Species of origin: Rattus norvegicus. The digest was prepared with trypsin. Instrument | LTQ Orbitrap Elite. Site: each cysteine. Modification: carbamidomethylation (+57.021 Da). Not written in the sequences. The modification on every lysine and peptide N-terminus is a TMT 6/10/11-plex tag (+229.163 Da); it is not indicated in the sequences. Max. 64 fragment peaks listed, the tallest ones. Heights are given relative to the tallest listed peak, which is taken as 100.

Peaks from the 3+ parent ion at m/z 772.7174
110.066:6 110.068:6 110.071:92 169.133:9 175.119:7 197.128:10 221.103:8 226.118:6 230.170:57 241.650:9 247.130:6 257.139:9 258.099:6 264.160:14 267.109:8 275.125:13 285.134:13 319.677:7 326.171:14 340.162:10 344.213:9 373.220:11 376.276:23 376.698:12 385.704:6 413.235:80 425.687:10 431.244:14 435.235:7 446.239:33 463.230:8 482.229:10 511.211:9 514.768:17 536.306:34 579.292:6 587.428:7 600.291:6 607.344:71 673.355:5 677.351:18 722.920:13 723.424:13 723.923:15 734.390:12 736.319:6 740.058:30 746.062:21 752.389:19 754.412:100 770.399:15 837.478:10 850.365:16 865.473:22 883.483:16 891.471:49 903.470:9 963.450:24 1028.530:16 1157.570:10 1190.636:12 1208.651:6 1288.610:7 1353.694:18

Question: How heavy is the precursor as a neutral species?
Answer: 2315.130 Da, the result of (m/z minus 1.00728) times 3.

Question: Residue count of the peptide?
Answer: Its length is 16 residues.

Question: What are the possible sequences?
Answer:
  GGS[+79.9663]PQNLPVEHHFACK | confident, 99%

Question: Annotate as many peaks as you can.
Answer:
ion	m/z
imm H	110.071
int PV-CO	169.133
int PV	197.128
int PQ	226.118
intact tag	230.170
int HH-CO	247.130
int HF-CO	257.139
int EH	267.109
int HH	275.125
int HF	285.134
int PVE	326.171
int PQN	340.162
b(2)	344.213
y(1)	376.276
b(3)-H3PO4	413.235
y(5)^2	446.239
int PVEH	463.230
b(3)	511.211
y(6)^2	514.768
y(2)	536.306
y(7)^2	579.292
int PVEHH	600.291
y(3)	607.344
y(9)^2	677.351
b(5)	736.319
precursor-H3PO4^3	740.058
b(6)-H3PO4	752.389
y(4)	754.412
b(6)	850.365
b(7)-H3PO4	865.473
y(5)	891.471
y(13)^2	903.470
b(7)	963.450
y(6)	1028.530
y(7)	1157.570
b(10)-H3PO4	1190.636
b(10)	1288.610
y(9)	1353.694

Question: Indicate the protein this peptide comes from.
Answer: Zinc finger protein 275 (Zfp275, D3ZRH5), residues 157 to 172.

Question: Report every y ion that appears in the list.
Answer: y1, y2, y3, y4, y5, y6, y7, y9 and y13.

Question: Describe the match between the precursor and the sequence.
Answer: theoretical_mz=772.7169; error=+0.7 ppm.